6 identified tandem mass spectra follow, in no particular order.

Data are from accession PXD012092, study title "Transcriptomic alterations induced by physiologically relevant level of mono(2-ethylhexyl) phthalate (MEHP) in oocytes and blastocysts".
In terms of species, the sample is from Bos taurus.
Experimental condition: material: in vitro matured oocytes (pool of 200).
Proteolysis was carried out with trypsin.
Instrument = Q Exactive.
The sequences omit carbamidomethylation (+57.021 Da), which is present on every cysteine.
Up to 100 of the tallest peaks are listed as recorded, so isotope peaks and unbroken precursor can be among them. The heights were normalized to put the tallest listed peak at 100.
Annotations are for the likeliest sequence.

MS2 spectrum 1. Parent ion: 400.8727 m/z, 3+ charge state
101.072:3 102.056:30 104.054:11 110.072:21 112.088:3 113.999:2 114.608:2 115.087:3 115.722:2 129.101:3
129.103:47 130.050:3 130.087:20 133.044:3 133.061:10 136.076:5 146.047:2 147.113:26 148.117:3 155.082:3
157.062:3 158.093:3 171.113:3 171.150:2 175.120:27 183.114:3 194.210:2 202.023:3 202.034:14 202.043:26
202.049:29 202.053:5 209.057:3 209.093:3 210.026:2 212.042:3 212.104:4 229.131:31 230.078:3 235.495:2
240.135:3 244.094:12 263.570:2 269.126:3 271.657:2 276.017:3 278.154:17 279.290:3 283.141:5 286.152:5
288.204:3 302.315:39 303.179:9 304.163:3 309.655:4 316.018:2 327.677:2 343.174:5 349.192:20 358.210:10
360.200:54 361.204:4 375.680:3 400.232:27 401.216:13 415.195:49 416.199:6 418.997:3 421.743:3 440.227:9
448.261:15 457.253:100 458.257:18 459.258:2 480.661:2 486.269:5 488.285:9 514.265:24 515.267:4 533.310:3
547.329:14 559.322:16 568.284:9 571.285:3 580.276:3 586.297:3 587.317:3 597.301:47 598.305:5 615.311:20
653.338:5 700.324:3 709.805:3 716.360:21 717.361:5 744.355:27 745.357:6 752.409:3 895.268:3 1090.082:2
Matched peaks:
- Imm-E, 102.056
- Imm-R-NH3, 112.088
- internal PG, 155.082
- y1-NH3, 158.093
- y1, 175.120
- internal PGG, 212.104
- y5++, 229.131
- b2-NH3, 269.126
- internal PGGA, 283.141
- b2, 286.152
- y3, 303.179
- y4-NH3, 343.174
- y4, 360.200
- y4 13C, 361.204
- b3, 415.195
- b3 13C, 416.199
- y5-NH3, 440.227
- y5, 457.253
- y5 13C, 458.257
- y5 13C2, 459.258
- a4, 486.269
- b4, 514.265
- b4 13C, 515.267
- y6-H2O, 568.284
- y6, 586.297
- a5, 587.317
- b5-H2O, 597.301
- b5-H2O 13C, 598.305
- b5, 615.311
- a6, 716.360
- a6 13C, 717.361
- b6, 744.355
- b6 13C, 745.357
Assignment: REEVTEPGGAR (very high, 99%)
Monoisotopic mass: 1199.5895 Da
Mass error: +5.7 ppm

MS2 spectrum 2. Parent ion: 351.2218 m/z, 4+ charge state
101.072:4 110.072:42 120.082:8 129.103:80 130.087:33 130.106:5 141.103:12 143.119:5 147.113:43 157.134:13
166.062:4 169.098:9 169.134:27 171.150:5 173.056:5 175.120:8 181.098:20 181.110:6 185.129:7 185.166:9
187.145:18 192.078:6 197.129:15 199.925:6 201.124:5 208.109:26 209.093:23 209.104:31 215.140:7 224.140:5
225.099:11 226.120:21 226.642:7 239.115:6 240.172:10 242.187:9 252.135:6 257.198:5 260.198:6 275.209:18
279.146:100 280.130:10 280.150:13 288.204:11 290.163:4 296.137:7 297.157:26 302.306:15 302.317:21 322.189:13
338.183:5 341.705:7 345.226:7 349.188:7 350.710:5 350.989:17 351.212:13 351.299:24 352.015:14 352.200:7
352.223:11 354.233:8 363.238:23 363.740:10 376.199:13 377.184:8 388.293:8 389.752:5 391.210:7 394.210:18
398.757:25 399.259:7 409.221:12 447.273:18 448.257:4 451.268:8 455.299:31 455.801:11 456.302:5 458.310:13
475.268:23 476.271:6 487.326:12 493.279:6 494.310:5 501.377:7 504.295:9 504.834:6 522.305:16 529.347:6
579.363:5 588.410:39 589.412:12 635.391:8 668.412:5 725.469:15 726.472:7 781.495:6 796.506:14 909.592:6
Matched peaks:
- a1, 101.072
- Imm-H, 110.072
- y1-H2O, 129.103
- y1-NH3, 130.087
- y1-H2O 13C, 130.106
- internal PA-CO, 141.103
- y1, 147.113
- internal LA-CO, 157.134
- internal PA, 169.098
- internal PV-CO, 169.134
- internal AH-CO, 181.110
- internal LA, 185.129
- internal PV, 197.129
- internal SL, 201.124
- b2-H2O, 208.109
- b2-NH3, 209.093
- internal AH, 209.104
- internal HS, 225.099
- b2, 226.120
- internal LK, 242.187
- y2-H2O, 257.198
- y2, 275.209
- b3-H2O, 279.146
- b3-NH3, 280.130
- b3-H2O 13C, 280.150
- internal AHS, 296.137
- b3, 297.157
- internal LAH, 322.189
- internal HSL, 338.183
- y6-H2O++, 354.233
- y6++, 363.238
- y6++ 13C, 363.740
- b4-H2O, 376.199
- b4-NH3, 377.184
- y3, 388.293
- y7-H2O++, 389.752
- b4, 394.210
- y7++, 398.757
- y7++ 13C, 399.259
- internal LAHS, 409.221
- internal HSLL, 451.268
- y8++, 455.299
- y8++ 13C, 455.801
- y8++ 13C2, 456.302
- b5-H2O, 475.268
- b5-H2O 13C, 476.271
- b5, 493.279
- y4, 501.377
- y9++, 504.834
- y5, 588.410
- y5 13C, 589.412
- y6, 725.469
- y6 13C, 726.472
- y7, 796.506
- y8, 909.592
Assignment: QPAPVLAHSLLKK (very high, 99%)
Monoisotopic mass: 1400.8504 Da
Mass error: +5.5 ppm

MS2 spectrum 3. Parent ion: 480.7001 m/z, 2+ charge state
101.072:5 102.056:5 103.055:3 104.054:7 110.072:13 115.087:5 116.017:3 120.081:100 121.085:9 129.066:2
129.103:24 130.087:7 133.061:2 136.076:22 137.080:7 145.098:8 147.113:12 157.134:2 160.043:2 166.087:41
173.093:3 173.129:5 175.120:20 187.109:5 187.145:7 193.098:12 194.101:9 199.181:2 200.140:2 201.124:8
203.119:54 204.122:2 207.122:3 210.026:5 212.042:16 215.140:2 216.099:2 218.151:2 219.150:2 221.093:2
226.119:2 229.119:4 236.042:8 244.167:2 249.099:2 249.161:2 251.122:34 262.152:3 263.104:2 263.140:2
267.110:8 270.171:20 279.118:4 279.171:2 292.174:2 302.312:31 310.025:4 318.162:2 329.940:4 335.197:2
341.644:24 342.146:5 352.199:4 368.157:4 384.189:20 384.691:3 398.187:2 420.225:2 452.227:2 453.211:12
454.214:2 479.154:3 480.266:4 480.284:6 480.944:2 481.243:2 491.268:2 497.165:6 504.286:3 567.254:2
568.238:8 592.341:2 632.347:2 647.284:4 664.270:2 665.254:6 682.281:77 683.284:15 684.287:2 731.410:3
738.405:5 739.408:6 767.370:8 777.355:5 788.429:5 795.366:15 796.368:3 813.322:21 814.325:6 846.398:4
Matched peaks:
- Imm-M, 104.054
- Imm-F, 120.081
- Imm-F 13C, 121.085
- Imm-Y, 136.076
- y1, 175.120
- a2, 251.122
- b2, 279.118
- y5++, 341.644
- y5++ 13C, 342.146
- y3, 453.211
- y3 13C, 454.214
- y4, 568.238
- y5-H2O, 664.270
- y5-NH3, 665.254
- y5, 682.281
- y5 13C, 683.284
- y5 13C2, 684.287
- y6, 813.322
- y6 13C, 814.325
Assignment: FMNDYDR (very high, 98%)
Monoisotopic mass: 959.3807 Da
Mass error: +5.1 ppm

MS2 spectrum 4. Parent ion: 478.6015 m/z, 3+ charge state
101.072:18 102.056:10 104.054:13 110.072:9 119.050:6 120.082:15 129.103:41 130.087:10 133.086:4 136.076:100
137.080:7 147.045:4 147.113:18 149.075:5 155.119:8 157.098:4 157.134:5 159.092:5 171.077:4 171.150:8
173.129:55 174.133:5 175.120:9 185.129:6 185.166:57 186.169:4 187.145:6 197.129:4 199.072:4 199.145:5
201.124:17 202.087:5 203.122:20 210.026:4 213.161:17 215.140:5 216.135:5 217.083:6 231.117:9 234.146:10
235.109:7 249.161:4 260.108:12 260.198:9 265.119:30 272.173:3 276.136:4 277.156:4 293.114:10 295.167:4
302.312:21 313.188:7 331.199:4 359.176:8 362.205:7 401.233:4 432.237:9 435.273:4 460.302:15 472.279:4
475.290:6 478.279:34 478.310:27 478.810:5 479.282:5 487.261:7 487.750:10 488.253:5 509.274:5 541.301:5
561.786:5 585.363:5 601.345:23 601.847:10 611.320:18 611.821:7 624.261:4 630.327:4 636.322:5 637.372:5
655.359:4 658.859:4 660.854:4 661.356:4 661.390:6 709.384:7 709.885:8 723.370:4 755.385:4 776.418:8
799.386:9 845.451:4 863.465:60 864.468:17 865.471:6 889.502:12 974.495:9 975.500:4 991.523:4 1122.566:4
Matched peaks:
- Imm-Q, 101.072
- Imm-E, 102.056
- Imm-M, 104.054
- Imm-F, 120.082
- y1-H2O, 129.103
- y1-NH3, 130.087
- y1, 147.113
- a2, 185.166
- a2 13C, 186.169
- b2, 213.161
- y2-H2O, 216.135
- y2, 234.146
- internal VMQ, 359.176
- y3, 362.205
- y7++, 432.237
- y8-H2O++, 487.261
- y8-NH3++, 487.750
- y8-NH3++ 13C, 488.253
- y4, 509.274
- y9++, 561.786
- y10++, 611.320
- y10++ 13C, 611.821
- internal PEKFQ, 630.327
- y5, 637.372
- y11++, 660.854
- y11++ 13C, 661.356
- y7-H2O, 845.451
- y7, 863.465
- y7 13C, 864.468
- y7 13C2, 865.471
- y8-NH3, 974.495
- y8-NH3 13C, 975.500
- y8, 991.523
- y9, 1122.566
Assignment: LVVMQPEKFQSK (very high, 99%)
Monoisotopic mass: 1432.7748 Da
Mass error: +5.5 ppm

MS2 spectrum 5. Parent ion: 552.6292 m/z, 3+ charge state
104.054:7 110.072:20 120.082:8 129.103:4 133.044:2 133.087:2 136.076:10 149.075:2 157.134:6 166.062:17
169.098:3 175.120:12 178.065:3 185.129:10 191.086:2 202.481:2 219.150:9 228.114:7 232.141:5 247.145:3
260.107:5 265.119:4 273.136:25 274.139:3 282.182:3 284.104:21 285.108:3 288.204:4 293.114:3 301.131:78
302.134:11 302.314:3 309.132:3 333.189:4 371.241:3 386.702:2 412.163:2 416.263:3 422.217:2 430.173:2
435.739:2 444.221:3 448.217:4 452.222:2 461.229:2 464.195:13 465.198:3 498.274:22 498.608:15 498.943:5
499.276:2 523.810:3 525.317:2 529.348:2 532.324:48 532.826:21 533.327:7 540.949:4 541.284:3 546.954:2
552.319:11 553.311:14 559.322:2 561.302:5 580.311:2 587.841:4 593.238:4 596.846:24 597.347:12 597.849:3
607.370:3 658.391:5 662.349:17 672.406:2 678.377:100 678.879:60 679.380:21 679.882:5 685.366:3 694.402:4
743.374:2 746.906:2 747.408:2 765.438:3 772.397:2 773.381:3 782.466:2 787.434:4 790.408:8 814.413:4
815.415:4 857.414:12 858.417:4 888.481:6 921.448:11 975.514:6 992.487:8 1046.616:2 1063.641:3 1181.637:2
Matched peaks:
- Imm-H, 110.072
- Imm-Y, 136.076
- internal AL-CO, 157.134
- internal PA, 169.098
- y1, 175.120
- internal AL, 185.129
- internal YE-CO, 265.119
- a2, 273.136
- a2 13C, 274.139
- internal PAL, 282.182
- internal YE, 293.114
- b2, 301.131
- b2 13C, 302.134
- y3, 371.241
- internal HYE-H2O, 412.163
- internal HYE, 430.173
- b3, 464.195
- b3 13C, 465.198
- y13+++, 498.274
- y13+++ 13C, 498.608
- y13+++ 13C2, 498.943
- y13+++ 13C3, 499.276
- y10-NH3++, 523.810
- y10++, 532.324
- y10++ 13C, 532.826
- y10++ 13C2, 533.327
- precursor-NH3+++, 546.954
- y11-H2O++, 587.841
- b4, 593.238
- y11++, 596.846
- y11++ 13C, 597.347
- y11++ 13C2, 597.849
- y5-NH3, 607.370
- y12++, 678.377
- y12++ 13C, 678.879
- y12++ 13C2, 679.380
- y12++ 13C3, 679.882
- y6-NH3, 694.402
- y13++, 746.906
- y13++ 13C, 747.408
- y7-NH3, 765.438
- y7, 782.466
- y10-NH3, 1046.616
- y10, 1063.641
Assignment: YHYEPALASPRPVR (very high, 99%)
Monoisotopic mass: 1654.8580 Da
Mass error: +4.7 ppm

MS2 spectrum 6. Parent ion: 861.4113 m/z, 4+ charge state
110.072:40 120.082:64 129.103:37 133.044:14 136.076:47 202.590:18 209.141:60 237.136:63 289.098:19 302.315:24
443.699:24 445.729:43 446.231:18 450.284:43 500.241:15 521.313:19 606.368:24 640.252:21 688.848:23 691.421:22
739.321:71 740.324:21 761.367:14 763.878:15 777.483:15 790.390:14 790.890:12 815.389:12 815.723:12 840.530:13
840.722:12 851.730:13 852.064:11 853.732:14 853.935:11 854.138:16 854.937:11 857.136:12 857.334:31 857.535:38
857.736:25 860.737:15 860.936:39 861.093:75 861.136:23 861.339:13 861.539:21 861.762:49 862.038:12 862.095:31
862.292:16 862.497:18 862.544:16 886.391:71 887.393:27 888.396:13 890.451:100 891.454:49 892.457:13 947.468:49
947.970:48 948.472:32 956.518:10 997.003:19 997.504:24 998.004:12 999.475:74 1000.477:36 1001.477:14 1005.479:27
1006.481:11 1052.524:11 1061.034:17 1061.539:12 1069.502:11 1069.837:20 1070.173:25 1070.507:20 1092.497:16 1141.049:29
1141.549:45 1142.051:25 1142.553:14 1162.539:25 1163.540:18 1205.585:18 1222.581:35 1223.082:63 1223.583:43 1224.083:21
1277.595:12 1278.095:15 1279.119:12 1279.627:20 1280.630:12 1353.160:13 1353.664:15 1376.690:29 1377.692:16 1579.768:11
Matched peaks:
- Imm-H, 110.072
- Imm-F, 120.082
- y1-H2O, 129.103
- Imm-C(cam), 133.044
- Imm-Y, 136.076
- a2, 209.141
- b2, 237.136
- internal CQ, 289.098
- b8++, 443.699
- y7++, 445.729
- y7++ 13C, 446.231
- y3, 450.284
- b9++, 500.241
- b6, 640.252
- b7, 739.321
- b7 13C, 740.324
- y12++, 790.390
- y12++ 13C, 790.890
- y19+++, 815.389
- y19+++ 13C, 815.723
- b21+++, 851.730
- b21+++ 13C, 852.064
- b8, 886.391
- b8 13C, 887.393
- b8 13C2, 888.396
- y7, 890.451
- y7 13C, 891.454
- y7 13C2, 892.457
- y15++, 947.468
- y15++ 13C, 947.970
- y15++ 13C2, 948.472
- y16++, 997.003
- y16++ 13C, 997.504
- y16++ 13C2, 998.004
- b9, 999.475
- b9 13C, 1000.477
- b9 13C2, 1001.477
- y8, 1005.479
- y8 13C, 1006.481
- y17-NH3++, 1052.524
- y17++, 1061.034
- y17++ 13C, 1061.539
- y26+++, 1069.502
- y26+++ 13C, 1069.837
- y26+++ 13C2, 1070.173
- y26+++ 13C3, 1070.507
- y18++, 1141.049
- y18++ 13C, 1141.549
- y18++ 13C2, 1142.051
- y18++ 13C3, 1142.553
- b10, 1162.539
- b10 13C, 1163.540
- y19++, 1222.581
- y19++ 13C, 1223.082
- y19++ 13C2, 1223.583
- y19++ 13C3, 1224.083
- y20++, 1279.119
- y20++ 13C, 1279.627
- y12, 1579.768
Assignment: HVGEGCVFIYCQVGEKPYWKDPNNDFRK (very high, 99%)
Monoisotopic mass: 3441.6023 Da
Mass error: +4.0 ppm